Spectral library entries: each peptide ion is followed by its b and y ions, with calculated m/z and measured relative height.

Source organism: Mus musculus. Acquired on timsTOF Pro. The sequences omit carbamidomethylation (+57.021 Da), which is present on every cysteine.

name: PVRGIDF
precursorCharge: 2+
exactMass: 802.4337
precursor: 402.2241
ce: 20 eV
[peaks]
[353.230,227](b3) [410.251,470](b4) [523.335,693](b5)
[607.320,768](y5) [638.362,999](b6) [706.388,529](y6)

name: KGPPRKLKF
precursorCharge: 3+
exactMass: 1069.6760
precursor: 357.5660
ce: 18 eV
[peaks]
[380.229,833](b4) [389.258,666](b7 2+) [407.265,999](y3)
[443.287,978](y7 2+) [453.306,905](b8 2+) [471.798,687](y8 2+)
[535.360,395](y4) [536.330,853](b5) [777.509,94](b7)
[788.514,562](y6)

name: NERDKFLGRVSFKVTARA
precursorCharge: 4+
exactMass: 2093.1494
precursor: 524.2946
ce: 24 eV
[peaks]
[317.193,413](y3) [323.206,594](y6 2+) [395.696,326](b6 2+)
[400.194,203](b3) [418.241,984](y4) [489.790,492](y9 2+)
[515.221,999](b4) [517.309,652](y5) [558.799,492](b9 2+)
[596.352,507](y11 2+) [643.316,427](b5) [645.404,434](y6)
[651.849,355](b11 2+) [652.893,912](y12 2+) [725.383,492](b12 2+)
[726.428,391](y13 2+) [789.431,717](b13 2+) [790.384,203](b6)

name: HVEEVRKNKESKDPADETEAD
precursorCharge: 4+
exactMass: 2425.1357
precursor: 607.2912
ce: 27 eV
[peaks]
[366.177,619](b3) [495.220,773](b4) [564.215,226](y5)
[668.852,606](b11 2+) [679.242,440](y6) [750.389,999](b6)
[790.413,654](b13 2+) [847.332,547](y8) [874.458,107](b15 2+)
[996.493,440](b17 2+)

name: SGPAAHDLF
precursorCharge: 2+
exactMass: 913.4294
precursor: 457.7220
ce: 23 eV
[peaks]
[394.197,849](y3) [531.256,524](y4) [602.293,999](y5)
[636.274,466](b7) [673.330,616](y6) [749.358,616](b8)
[770.383,916](y7) [827.405,166](y8)